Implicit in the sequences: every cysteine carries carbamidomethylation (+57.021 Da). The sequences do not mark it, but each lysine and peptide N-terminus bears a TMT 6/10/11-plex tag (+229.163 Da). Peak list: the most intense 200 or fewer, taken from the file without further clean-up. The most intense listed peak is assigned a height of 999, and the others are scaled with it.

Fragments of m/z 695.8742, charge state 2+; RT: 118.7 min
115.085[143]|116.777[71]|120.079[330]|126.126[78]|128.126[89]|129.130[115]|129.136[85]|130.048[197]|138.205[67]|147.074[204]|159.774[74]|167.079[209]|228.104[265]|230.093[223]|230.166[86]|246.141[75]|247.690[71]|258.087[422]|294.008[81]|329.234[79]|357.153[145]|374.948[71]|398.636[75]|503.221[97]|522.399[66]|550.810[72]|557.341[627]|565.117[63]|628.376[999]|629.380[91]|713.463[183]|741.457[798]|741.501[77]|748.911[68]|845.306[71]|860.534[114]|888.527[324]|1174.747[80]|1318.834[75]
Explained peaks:
y1 +Q	147.074
y2 +V	246.141
y4 +PC	503.221
b1 +V	329.234
b3 +LD	557.341
b4 +A	628.376
b5 +L	741.457
b6 +F	888.527
a5	713.463
a6	860.534
PC-CO internal	230.093
PC internal	258.087
PCV internal	357.153
imm F	120.079
intact tag	230.166
reporter	126.126
reporter	128.126
reporter	129.130
reporter	129.136
b4+i	629.380
Sequences that fit:
1. VLDALFPCVQ (0.99)
Mods: only the fixed ones; Error: -13.7 ppm; Bonds covered: 7 of 9; Species: Mus musculus; Cleavage: one end was not made by the enzyme; Order taken from the database: L2-D3, P7-C8

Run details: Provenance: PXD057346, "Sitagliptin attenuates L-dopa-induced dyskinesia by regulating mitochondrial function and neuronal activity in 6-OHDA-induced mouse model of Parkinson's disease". The sample comes from Mus musculus. Experimental condition: run type: fraction series; material: striatum; mixed conditions: vehicle + L-dopa and sitagliptin + L-dopa; fraction: fraction 05. The sample was digested using trypsin. Fragmentation: HCD; instrument: Orbitrap Exploris 240.